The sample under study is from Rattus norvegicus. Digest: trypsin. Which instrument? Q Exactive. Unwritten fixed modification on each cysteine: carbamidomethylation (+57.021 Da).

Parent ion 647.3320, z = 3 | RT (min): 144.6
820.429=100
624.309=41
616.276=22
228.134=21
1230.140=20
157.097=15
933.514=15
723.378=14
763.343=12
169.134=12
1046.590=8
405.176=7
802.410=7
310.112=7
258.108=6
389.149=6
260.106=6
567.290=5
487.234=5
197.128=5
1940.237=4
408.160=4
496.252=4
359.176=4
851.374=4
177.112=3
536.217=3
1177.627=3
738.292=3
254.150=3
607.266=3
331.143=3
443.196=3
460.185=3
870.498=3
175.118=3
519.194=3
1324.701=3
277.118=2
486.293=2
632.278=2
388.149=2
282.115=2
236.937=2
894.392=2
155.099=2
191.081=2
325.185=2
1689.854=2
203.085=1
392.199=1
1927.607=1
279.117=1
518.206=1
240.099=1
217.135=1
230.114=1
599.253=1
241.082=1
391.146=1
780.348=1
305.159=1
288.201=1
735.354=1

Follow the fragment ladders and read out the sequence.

Precursor at m/z 647.3320 and 3+, hence neutral mass 1938.974 Da.

y series, read from the C-terminus, starting from water plus a proton (19.018):
y1 175.118: +156.100 = R
y ion 496.252: +321.134 = a gap of unknown composition
y ion 567.290: +71.038 = A
y ion 624.309: +57.019 = G
y ion 723.378: +99.069 = V
y ion 820.429: +97.051 = P
y ion 933.514: +113.085 = L/I
y ion 1046.590: +113.076 = L/I
y ion 1177.627: +131.037 = M
y ion 1324.701: +147.074 = F
Interval from the last y ion to the full peptide (MH+): 615.28 = a gap of unknown composition

b series, reading in from the N-terminus, initial value a proton (1.007):
b ion 157.097: +156.090 = a gap that may be R, or G + V (this step gives no order)
b ion 228.134: +71.037 = A
b ion 359.176: +131.042 = M
b ion 487.234: +128.058 = Q
b ion 616.276: +129.042 = E
b ion 763.343: +147.067 = F
b ion 894.392: +131.049 = M

Together the steps give [gap 156.090]AMQEFMLLPVGA[gap 321.134]R, with each open stretch written as its mass. L stands for leucine or isoleucine, which have the same mass.

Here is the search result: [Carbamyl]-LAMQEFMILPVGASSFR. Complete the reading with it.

- [Carbamyl]-L: calculated 156.090, observed 156.090
- SSF: calculated 321.132, observed 321.134
Calculated mass 1938.970 Da; observed 1938.974 Da.

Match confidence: 90%
Assigned peaks: y1 175.118, y4 496.252, y5 567.290, y6 624.309, y7 723.378, y8 820.429, y9 933.514, y10 1046.590, y11 1177.627, y12 1324.701, b1 157.097, b2 228.134, b3 359.176, b4 487.234, b5 616.276, b6 763.343, b7 894.392, y2-17 305.159, y3-17 392.199, y8-18 802.410, b5-17 599.253, int PV-28 169.134, int PV 197.128, int AM 203.085, int QE-28 230.114, int QE-18 240.099, int PVG 254.150, int QE 258.108, int MQ 260.106, int EF 277.118, int FM 279.117, int PVGA 325.185, int AMQ 331.143, int MQE 389.149, int QEF 405.176, int EFM 408.160, int AMQE 460.185, int MQEF 536.217